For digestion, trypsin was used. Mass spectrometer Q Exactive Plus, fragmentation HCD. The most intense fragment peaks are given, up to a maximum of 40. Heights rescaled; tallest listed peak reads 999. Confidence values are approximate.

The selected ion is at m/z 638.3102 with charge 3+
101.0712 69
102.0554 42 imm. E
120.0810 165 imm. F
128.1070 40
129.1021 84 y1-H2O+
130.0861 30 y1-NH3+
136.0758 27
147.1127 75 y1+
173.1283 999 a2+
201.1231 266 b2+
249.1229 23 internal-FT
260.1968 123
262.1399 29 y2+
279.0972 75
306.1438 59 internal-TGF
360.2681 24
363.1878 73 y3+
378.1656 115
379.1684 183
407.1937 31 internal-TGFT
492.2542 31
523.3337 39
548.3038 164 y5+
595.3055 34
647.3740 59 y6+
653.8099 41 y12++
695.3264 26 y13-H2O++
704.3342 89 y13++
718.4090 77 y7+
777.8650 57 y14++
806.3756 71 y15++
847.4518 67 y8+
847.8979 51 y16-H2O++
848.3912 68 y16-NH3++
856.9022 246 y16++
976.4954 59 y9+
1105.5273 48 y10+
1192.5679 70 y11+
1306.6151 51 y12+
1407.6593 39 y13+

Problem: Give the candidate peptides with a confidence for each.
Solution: TVTGFTNSEEEAVGKTDK [99%]